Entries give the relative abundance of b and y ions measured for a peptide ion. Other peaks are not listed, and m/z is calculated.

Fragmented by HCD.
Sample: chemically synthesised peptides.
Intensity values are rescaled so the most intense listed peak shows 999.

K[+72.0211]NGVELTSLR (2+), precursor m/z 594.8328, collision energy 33
175.12 = 241 (y1)
288.20 = 57 (y2)
315.17 = 270 (b2)
372.19 = 209 (b3)
375.24 = 130 (y3)
471.26 = 35 (b4)
476.28 = 215 (y4)
589.37 = 319 (y5)
600.30 = 16 (b5)
718.41 = 709 (y6)
817.48 = 179 (y7)
874.50 = 999 (y8)
988.54 = 540 (y9)

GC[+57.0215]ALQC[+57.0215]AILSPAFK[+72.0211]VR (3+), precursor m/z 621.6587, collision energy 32
175.12 = 163 (y1)
218.06 = 6 (b2)
274.19 = 53 (y2)
289.10 = 73 (b3)
311.19 = 30 (y4^2+)
346.71 = 11 (y5^2+)
395.23 = 509 (y6^2+)
402.18 = 118 (b4)
438.75 = 38 (y7^2+)
474.30 = 100 (y3)
495.29 = 11 (y8^2+)
530.24 = 97 (b5)
587.35 = 12 (y10^2+)
621.37 = 556 (y4)
692.41 = 312 (y5)
731.40 = 7 (y12^2+)
789.46 = 999 (y6)
876.49 = 492 (y7)
989.58 = 253 (y8)
1102.66 = 28 (y9)
1171.56 = 6 (b11)
1173.70 = 18 (y10)

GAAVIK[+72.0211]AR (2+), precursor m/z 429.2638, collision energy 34
129.07 = 218 (b2)
175.12 = 182 (y1)
200.10 = 357 (b3)
246.16 = 104 (y2)
280.18 = 64 (y4^2+)
299.17 = 45 (b4)
329.72 = 9 (y5^2+)
342.21 = 6 (b7^2+)
446.27 = 396 (y3)
559.36 = 999 (y4)
658.42 = 356 (y5)
729.46 = 247 (y6)

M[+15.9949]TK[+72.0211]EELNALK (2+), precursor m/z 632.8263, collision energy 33
147.11 = 751 (y1)
249.09 = 186 (b2)
260.20 = 277 (y2)
331.23 = 201 (y3)
445.28 = 255 (y4)
449.21 = 176 (b3)
503.23 = 19 (b8^2+)
508.78 = 137 (y8^2+)
558.36 = 287 (y5)
559.31 = 51 (y9^2+)
578.25 = 42 (b4)
687.40 = 549 (y6)
707.29 = 70 (b5)
816.45 = 999 (y7)
820.38 = 24 (b6)
934.42 = 28 (b7)
1005.46 = 59 (b8)
1016.56 = 649 (y8)
1117.61 = 176 (y9)

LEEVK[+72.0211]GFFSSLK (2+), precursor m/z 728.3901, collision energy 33
147.11 = 124 (y1)
243.13 = 710 (b2)
260.20 = 68 (y2)
347.23 = 138 (y3)
372.18 = 429 (b3)
434.26 = 225 (y4)
471.24 = 56 (b4)
493.27 = 96 (y8^2+)
542.81 = 31 (y9^2+)
581.33 = 228 (y5)
671.36 = 17 (b5)
728.40 = 141 (y6)
785.42 = 999 (y7)
985.54 = 714 (y8)
1084.60 = 307 (y9)
1213.65 = 360 (y10)
1342.69 = 81 (y11)

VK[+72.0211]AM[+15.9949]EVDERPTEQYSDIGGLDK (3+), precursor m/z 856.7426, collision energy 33
147.11 = 244 (y1)
262.14 = 342 (y2)
300.19 = 999 (b2)
371.23 = 445 (b3)
375.22 = 100 (y3)
432.25 = 209 (y4)
489.27 = 552 (y5)
518.26 = 44 (b4)
602.35 = 487 (y6)
717.38 = 73 (y7)
789.89 = 104 (y14^2+)
804.41 = 155 (y8)
854.41 = 553 (y15^2+)
911.93 = 326 (y16^2+)
961.46 = 218 (y17^2+)
967.47 = 93 (y9)
1025.98 = 342 (y18^2+)
1068.99 = 70 (b18^2+)
1095.53 = 80 (y10)
1099.50 = 300 (y19^2+)
1135.02 = 835 (y20^2+)
1235.08 = 55 (y21^2+)
1422.67 = 105 (y13)
1707.82 = 51 (y15)

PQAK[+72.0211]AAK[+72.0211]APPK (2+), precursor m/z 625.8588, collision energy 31
147.11 = 484 (y1)
226.12 = 534 (b2)
244.17 = 369 (y2)
297.16 = 138 (b3)
341.22 = 999 (y3)
412.26 = 111 (y4)
420.23 = 55 (b7^2+)
455.75 = 47 (b8^2+)
497.27 = 116 (b4)
612.37 = 9 (y5)
639.35 = 60 (b6)
683.41 = 82 (y6)
754.45 = 202 (y7)
839.46 = 60 (b7)
910.50 = 37 (b8)
954.56 = 55 (y8)
1025.60 = 210 (y9)
1104.60 = 7 (b10)
1153.66 = 30 (y10)

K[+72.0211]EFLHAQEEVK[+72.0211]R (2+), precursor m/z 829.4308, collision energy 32
175.12 = 616 (y1)
330.17 = 414 (b2)
375.24 = 121 (y2)
430.73 = 8 (y6^2+)
466.25 = 41 (y7^2+)
474.30 = 158 (y3)
477.23 = 781 (b3)
534.78 = 385 (y8^2+)
590.32 = 131 (b4)
591.32 = 104 (y9^2+)
592.78 = 11 (b9^2+)
603.35 = 130 (y4)
642.32 = 11 (b10^2+)
664.85 = 199 (y10^2+)
727.38 = 187 (b5)
729.37 = 41 (y11^2+)
732.39 = 133 (y5)
798.41 = 249 (b6)
860.45 = 329 (y6)
926.47 = 86 (b7)
931.48 = 999 (y7)
1055.52 = 42 (b8)
1068.54 = 707 (y8)
1181.63 = 227 (y9)
1184.56 = 45 (b9)
1283.63 = 70 (b10)
1328.70 = 155 (y10)
1457.74 = 34 (y11)
1483.74 = 27 (b11)

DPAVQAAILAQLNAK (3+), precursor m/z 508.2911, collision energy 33
147.11 = 176 (y1)
213.09 = 108 (b2)
218.15 = 117 (y2)
284.12 = 239 (b3)
332.19 = 299 (y3)
383.19 = 185 (b4)
445.28 = 283 (y4)
511.25 = 200 (b5)
573.34 = 360 (y5)
582.29 = 505 (b6)
644.37 = 999 (y6)
653.33 = 852 (b7)
757.46 = 452 (y7)
766.41 = 340 (b8)
870.54 = 116 (y8)